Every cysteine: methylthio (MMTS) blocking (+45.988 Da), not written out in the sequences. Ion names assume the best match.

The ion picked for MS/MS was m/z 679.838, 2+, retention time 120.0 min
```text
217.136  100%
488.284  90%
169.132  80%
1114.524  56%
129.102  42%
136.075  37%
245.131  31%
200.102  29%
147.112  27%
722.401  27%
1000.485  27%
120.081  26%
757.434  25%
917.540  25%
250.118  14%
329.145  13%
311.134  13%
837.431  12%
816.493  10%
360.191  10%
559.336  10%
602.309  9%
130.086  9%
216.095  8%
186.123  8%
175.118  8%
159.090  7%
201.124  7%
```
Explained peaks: y1-18 at 129.102, y1-17 at 130.086, imm Y at 136.075, y1 at 147.112, a2 at 217.136, b2 at 245.131, y5 at 559.336, y6 at 722.401, y7 at 837.431, y8 at 1000.485, y9 at 1114.524
Best match: IMNYDYGELLK [0.99]
Formula: C62H95N13O19S
Backbone bonds with an ion: 6 of 10
From protein: Protein SGE1 (SGE1, P33335)
Residues: 201-211
Organism: Saccharomyces cerevisiae
Measured neutral mass: 1357.661 Da
Order taken from the database: I1-M2, G7-L10

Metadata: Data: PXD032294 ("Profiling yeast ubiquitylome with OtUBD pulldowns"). Sample organism: Saccharomyces cerevisiae. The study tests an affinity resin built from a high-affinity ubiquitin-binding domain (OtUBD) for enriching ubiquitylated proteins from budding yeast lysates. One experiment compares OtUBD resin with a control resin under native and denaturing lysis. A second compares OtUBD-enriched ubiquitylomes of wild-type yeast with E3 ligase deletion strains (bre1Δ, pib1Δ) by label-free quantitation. Experimental condition: material: whole cell lysate, affinity pulldown eluate; medium: YPD; time: mid-exponential phase. Protease: trypsin. Acquisition was done on Q Exactive.